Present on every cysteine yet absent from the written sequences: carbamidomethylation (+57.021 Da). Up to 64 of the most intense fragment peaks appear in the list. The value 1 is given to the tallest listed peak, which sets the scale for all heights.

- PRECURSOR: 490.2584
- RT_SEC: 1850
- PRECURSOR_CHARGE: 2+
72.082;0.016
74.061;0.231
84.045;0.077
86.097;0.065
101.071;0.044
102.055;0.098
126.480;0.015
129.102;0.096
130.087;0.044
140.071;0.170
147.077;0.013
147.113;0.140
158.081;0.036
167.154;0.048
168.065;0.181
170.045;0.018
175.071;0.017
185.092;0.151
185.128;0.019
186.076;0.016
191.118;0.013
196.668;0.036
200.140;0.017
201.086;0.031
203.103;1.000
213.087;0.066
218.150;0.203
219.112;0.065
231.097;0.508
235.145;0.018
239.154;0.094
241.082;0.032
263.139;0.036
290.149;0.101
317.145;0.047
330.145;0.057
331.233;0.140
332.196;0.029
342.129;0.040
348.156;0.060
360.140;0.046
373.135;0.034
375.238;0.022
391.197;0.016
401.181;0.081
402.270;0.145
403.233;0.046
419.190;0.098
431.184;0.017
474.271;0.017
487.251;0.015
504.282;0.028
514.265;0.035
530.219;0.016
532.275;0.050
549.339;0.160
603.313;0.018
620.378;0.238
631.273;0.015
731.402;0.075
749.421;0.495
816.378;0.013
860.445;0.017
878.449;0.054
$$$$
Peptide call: TEEAFALAK
Estimated probability: 0.99
Matched intensity: 76%; Cleavages seen: 7 of 8; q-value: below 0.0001; Protein: NMDA receptor-regulated protein 1 (SMACR_03026, A0A8S8ZTY5); Position in protein: 59-67; Order taken from the database: T1-E2
Fragment matches: {"y1": 147.113, "y2": 218.150, "y3": 331.233, "y4": 402.270, "y5": 549.339, "y6": 620.378, "y7": 749.421, "b2": 231.097, "b3": 360.140, "y1-18": 129.102, "y1-17": 130.087, "y2-18": 200.140, "y7-18": 731.402, "y8-18": 860.445, "b2-18": 213.087, "b3-18": 342.129, "b6-18": 631.273, "a1": 74.061, "a2": 203.103, "internal-AL": 185.128, "internal-AF-28": 191.118, "internal-EA": 201.086, "internal-AF": 219.112, "internal-AFA": 290.149, "internal-EAF-18": 330.145, "internal-FAL": 332.196, "internal-EAF": 348.156, "internal-AFAL": 403.233, "internal-EAFA": 419.190, "immonium E-18": 84.045, "immonium L/I": 86.097, "immonium E": 102.055}

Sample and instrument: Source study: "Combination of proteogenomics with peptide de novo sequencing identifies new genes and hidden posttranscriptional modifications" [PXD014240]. The biological source of the sample is Sordaria macrospora. Sample conditions: strain: R19027 (wild type); genotype: wild type; genome: PRJNA391581; material: mycelium; time: 7 days; medium: BMM liquid medium; method: trypsin digestion, pH 8. Digestion protease: trypsin.